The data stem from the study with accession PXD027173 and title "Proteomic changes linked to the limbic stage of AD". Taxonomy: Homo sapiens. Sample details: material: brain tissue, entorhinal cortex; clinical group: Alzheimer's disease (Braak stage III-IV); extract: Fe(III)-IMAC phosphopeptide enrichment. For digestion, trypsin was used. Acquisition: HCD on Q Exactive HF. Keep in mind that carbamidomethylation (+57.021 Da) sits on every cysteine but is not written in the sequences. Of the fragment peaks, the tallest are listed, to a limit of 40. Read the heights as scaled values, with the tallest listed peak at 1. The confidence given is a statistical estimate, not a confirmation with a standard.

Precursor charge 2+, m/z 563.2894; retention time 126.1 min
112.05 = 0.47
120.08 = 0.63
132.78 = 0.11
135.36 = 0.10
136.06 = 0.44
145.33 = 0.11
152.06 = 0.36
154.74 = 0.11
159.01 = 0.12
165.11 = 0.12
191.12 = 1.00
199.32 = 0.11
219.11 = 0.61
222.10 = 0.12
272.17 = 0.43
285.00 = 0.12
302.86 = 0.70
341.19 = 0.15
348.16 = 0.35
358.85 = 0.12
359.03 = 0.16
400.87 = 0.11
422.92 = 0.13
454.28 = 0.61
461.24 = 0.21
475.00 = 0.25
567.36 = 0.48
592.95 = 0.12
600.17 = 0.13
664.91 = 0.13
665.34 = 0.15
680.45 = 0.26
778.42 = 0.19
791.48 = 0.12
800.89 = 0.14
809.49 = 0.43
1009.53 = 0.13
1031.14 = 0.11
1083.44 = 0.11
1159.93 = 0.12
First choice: AFELILS[+79.9663]PR, probability 99%
Mods: phosphorylation on S7 | Calculated monoisotopic mass: 1124.5631 Da | Mass error: +1.0 ppm | Intensity explained: 53% | Bond coverage: 4 of 8 | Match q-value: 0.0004 | Species: Homo sapiens | Peptide ends: one end was not made by the enzyme
Matched peaks:
112.05 = 0.47 (none)
120.08 = 0.63 (F immonium)
132.78 = 0.11 (none)
135.36 = 0.10 (none)
136.06 = 0.44 (none)
145.33 = 0.11 (none)
152.06 = 0.36 (none)
154.74 = 0.11 (none)
159.01 = 0.12 (none)
165.11 = 0.12 (none)
191.12 = 1.00 (a2)
199.32 = 0.11 (none)
219.11 = 0.61 (b2)
222.10 = 0.12 (none)
272.17 = 0.43 (y2)
285.00 = 0.12 (none)
302.86 = 0.70 (none)
341.19 = 0.15 (y3-H3PO4)
348.16 = 0.35 (b3)
358.85 = 0.12 (none)
359.03 = 0.16 (none)
400.87 = 0.11 (none)
422.92 = 0.13 (none)
454.28 = 0.61 (y4-H3PO4)
461.24 = 0.21 (b4)
475.00 = 0.25 (none)
567.36 = 0.48 (y5-H3PO4)
592.95 = 0.12 (none)
600.17 = 0.13 (none)
664.91 = 0.13 (none)
665.34 = 0.15 (y5)
680.45 = 0.26 (y6-H3PO4)
778.42 = 0.19 (y6)
791.48 = 0.12 (none)
800.89 = 0.14 (none)
809.49 = 0.43 (y7-H3PO4)
1009.53 = 0.13 (none)
1031.14 = 0.11 (none)
1083.44 = 0.11 (none)
1159.93 = 0.12 (none)